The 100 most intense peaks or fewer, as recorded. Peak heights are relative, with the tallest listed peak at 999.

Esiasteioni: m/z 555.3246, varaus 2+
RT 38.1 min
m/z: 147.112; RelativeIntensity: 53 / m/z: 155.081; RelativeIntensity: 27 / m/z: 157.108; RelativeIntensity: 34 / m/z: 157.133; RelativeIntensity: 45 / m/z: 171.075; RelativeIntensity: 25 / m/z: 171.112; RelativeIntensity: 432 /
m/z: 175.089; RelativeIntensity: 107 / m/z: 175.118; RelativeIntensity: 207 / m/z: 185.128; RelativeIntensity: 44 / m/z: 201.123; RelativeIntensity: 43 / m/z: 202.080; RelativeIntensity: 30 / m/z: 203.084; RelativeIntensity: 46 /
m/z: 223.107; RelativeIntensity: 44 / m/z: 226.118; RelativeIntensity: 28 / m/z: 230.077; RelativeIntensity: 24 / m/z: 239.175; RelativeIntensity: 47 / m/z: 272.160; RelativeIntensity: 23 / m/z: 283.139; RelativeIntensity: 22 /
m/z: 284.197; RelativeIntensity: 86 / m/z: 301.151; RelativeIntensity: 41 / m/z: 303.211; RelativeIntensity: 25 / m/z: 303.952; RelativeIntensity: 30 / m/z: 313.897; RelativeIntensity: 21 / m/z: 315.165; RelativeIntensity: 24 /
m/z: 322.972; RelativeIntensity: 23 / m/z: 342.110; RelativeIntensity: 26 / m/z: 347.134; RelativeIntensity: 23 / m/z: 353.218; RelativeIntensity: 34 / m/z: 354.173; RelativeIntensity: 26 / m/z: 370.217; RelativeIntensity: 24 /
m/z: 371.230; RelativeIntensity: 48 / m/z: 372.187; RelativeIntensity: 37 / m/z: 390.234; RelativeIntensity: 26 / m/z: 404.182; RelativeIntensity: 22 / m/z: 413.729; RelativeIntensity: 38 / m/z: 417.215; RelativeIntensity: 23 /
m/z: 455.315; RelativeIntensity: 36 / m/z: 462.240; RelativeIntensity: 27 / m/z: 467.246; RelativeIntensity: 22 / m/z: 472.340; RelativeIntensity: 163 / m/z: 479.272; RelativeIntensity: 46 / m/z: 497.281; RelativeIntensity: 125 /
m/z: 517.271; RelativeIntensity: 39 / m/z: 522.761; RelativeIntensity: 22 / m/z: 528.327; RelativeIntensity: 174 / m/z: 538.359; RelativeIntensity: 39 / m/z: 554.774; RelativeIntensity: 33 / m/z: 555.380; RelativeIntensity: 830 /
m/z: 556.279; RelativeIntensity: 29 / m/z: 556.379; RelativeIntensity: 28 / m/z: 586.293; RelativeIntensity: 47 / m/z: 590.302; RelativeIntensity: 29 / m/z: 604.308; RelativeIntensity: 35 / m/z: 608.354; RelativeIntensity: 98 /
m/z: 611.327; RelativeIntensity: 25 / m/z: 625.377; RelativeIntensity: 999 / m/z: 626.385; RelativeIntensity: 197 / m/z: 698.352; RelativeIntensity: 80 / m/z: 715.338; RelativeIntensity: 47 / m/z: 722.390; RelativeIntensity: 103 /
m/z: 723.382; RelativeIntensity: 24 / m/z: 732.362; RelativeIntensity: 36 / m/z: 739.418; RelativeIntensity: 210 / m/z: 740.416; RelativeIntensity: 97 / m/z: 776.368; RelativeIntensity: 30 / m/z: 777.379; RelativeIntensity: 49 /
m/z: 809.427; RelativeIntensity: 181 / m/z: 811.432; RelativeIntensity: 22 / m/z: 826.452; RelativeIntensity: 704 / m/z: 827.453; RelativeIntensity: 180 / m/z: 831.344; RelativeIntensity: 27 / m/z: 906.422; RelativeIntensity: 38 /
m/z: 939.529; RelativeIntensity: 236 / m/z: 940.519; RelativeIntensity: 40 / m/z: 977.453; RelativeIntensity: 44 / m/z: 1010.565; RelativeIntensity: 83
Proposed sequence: VAISNPPQRK (0.99)
Chemical formula: C48H84N16O14
Precursor error: -0.6 ppm
Share of listed intensity explained: 62%
Bond coverage: 8 of 9
Protein match: Spliceosome associated factor 3, U4/U6 recycling protein (SART3, Q15020)
Residues: 873-882
Order taken from the database: P7-Q8
Peak assignments:
* 147.112 = y1
* 157.133 = int. AI-CO
* 171.112 = b2
* 185.128 = int. AI
* 201.123 = int. IS
* 202.080 = int. SN
* 226.118 = int. PQ
* 272.160 = int. AIS
* 284.197 = b3
* 303.211 = y2
* 315.165 = int. ISN
* 353.218 = b4-H2O
* 370.217 = y6^2+
* 371.230 = b4
* 413.729 = y7^2+
* 479.272 = int. PPQR
* 497.281 = y9-NH3^2+
* 528.327 = y4
* 608.354 = y5-NH3
* 625.377 = y5
* 626.385 = y5 13C
* 722.390 = y6-NH3
* 739.418 = y6
* 740.416 = y6 13C
* 809.427 = y7-NH3
* 826.452 = y7
* 827.453 = y7 13C
* 939.529 = y8
* 1010.565 = y9

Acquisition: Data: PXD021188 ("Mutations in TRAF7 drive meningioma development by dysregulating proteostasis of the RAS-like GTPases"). Sample organism: Homo sapiens. Recorded for this sample: material: primary meningeal cells; extract: tryptic digest, total proteome. The proteins were cleaved with trypsin. Source instrument: Q Exactive HF.